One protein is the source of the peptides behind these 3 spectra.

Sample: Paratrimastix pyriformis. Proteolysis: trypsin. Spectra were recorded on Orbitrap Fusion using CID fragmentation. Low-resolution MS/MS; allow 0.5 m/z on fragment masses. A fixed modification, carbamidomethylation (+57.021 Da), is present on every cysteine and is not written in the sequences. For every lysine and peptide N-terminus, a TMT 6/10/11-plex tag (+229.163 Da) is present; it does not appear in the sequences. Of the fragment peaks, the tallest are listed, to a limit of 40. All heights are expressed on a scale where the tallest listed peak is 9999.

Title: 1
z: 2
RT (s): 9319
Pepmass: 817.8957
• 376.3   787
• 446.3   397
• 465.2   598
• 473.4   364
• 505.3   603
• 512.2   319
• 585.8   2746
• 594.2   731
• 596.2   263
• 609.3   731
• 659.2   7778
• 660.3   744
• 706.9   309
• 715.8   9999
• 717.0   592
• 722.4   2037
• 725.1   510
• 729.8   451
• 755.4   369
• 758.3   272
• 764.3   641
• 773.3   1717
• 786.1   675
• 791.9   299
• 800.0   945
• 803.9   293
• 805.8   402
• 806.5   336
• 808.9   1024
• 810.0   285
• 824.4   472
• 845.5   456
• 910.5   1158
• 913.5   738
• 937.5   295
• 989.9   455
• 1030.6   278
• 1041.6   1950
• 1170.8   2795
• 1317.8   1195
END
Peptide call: SEYLSTMEFLDA
Posterior probability: 99%
Lower-ranked matches: none found
Assignments: 446.3 (b2), 465.2 (y4), 594.2 (y5), 609.3 (b3), 722.4 (b4), 808.9 (parent-H2O++), 910.5 (b6), 913.5 (y8), 1041.6 (b7), 1170.8 (b8), 1317.8 (b9)

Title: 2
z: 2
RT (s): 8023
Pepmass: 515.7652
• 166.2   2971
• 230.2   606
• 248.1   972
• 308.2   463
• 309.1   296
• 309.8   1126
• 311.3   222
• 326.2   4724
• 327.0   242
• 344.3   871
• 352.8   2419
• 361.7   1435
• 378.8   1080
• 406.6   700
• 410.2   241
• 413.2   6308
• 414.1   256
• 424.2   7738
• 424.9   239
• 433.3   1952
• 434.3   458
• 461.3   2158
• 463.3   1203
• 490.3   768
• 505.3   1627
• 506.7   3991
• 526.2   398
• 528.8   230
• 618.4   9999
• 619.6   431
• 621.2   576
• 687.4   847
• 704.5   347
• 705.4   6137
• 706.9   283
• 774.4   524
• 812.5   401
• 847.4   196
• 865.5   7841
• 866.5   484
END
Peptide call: GFALSCF
Posterior probability: 99%
Lower-ranked matches: none found
Assignments: 166.2 (y1), 308.2 (y2-H2O), 326.2 (y2), 413.2 (y3), 414.1 (y3 iso1), 434.3 (b2), 505.3 (b3), 506.7 (parent-H2O++), 526.2 (y4), 618.4 (b4), 619.6 (b4 iso1), 687.4 (b5-H2O), 705.4 (b5), 847.4 (b6-H2O), 865.5 (b6), 866.5 (b6 iso1)

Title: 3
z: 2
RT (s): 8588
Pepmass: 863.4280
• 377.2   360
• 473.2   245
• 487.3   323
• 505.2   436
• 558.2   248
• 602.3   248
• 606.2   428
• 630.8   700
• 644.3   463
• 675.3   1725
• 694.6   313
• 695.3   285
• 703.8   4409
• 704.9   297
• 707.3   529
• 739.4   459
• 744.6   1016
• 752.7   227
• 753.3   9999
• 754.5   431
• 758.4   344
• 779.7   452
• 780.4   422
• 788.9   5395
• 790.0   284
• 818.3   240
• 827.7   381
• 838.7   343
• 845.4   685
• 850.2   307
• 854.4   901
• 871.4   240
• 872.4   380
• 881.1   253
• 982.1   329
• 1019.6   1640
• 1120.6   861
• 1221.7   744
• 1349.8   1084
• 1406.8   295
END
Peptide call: WEVNNFTTGAGVAM
Posterior probability: 99%
Lower-ranked matches: none found
Assignments: 377.2 (y4), 487.3 (y6-H2O), 505.2 (y6), 606.2 (y7), 644.3 (b3), 707.3 (y8), 758.4 (b4), 854.4 (y9 or b5-H2O), 872.4 (b5), 1019.6 (b6), 1120.6 (b7), 1221.7 (b8), 1349.8 (b10), 1406.8 (b11)

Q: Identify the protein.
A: Isocitrate dehydrogenase [NADP] (PAPYR_1538, A0ABQ8USP9).

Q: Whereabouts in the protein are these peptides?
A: WEVNNFTTGAGVAM (168-181), GFALSCF (192-198), SEYLSTMEFLDA (390-401).

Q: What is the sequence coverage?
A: In residues: 33 of 415, or 8%.